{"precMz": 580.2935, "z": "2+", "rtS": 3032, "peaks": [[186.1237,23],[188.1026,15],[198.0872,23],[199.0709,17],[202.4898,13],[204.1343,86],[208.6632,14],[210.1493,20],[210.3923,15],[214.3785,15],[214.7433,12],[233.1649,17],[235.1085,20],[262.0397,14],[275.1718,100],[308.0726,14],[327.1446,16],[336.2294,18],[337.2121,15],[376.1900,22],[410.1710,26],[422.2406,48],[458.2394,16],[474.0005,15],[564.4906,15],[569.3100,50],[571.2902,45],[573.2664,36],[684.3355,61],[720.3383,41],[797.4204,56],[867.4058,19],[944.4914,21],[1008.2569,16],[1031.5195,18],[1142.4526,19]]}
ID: QSFLDFFAGK
Assignment confidence: 99%
Next best: none in contention
Modified residues: none
Theoretical neutral mass: 1158.5710 Da
Explained intensity: 75%
Backbone bonds with an ion: 8 of 9
Protein match: Alanine--tRNA ligase (alaS, Q8KG04)
Organism: Chlorobaculum tepidum
Neutral mass: 1158.572 Da
Stretches of unproven order: G9-K10
Assigned peaks:
204.1343 → y(2)
275.1718 → y(3)
422.2406 → y(4)
569.3100 → y(5)
684.3355 → y(6)
797.4204 → y(7)
944.4914 → y(8)
1031.5195 → y(9)
186.1237 → y(2)-H2O
198.0872 → b(2)-H2O
199.0709 → b(2)-NH3
458.2394 → b(4)-H2O
573.2664 → b(5)-H2O
720.3383 → b(6)-H2O
867.4058 → b(7)-H2O
188.1026 → a(2)
571.2902 → precursor-H2O++
235.1085 → internal SF
376.1900 → internal FLD
410.1710 → internal DFF

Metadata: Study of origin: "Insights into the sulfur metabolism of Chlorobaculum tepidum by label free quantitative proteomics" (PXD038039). Taxon: Chlorobaculum tepidum TLS. The sample: material: extracellular sulfur globules; time: 40 hours post incubation. The peptides result from digestion with trypsin. MS/MS fragmentation: HCD.